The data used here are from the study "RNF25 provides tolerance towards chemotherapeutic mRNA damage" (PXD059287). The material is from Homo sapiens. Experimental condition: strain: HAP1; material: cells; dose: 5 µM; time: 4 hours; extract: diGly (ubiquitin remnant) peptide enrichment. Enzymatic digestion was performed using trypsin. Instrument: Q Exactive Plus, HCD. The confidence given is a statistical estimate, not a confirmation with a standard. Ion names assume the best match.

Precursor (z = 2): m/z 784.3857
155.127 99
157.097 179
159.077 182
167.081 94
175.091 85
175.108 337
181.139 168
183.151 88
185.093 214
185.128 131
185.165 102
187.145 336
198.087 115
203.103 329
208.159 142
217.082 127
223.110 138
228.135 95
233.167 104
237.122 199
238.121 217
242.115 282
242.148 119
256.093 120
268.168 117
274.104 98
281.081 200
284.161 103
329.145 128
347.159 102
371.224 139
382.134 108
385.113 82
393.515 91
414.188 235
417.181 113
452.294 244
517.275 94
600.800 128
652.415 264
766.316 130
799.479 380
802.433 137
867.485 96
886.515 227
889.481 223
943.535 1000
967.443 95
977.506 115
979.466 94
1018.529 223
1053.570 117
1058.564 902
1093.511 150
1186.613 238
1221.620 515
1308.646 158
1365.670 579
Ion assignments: [(181.139, "y1+"), (452.294, "y4+"), (652.415, "y6+"), (799.479, "y7+"), (886.515, "y8+"), (943.535, "y9+"), (1058.564, "y10+"), (1221.620, "y11+"), (1308.646, "y12+"), (1365.670, "y13+"), (203.103, "b2+"), (347.159, "b4+"), (185.093, "b2-H2O+"), (242.115, "b3-H2O+"), (329.145, "b4-H2O+"), (175.108, "a2+"), (159.077, "internal TG"), (185.128, "internal AL")]
Ranked matches:
1) TTGSYDGSFSLSALR[Label:13C(6)], 0.99
Modified residues: a heavy SILAC label on R15
Formula: C61[13C]6H104N18O25
Monoisotopic mass: 1566.7621 Da
Mass error: -3.4 ppm
Backbone bonds with an ion: 10 of 14
Source protein: ATR-interacting protein (ATRIP, Q8WXE1)
Position in protein: 362-376
Protein's organism: Homo sapiens
Neutral mass: 1566.757 Da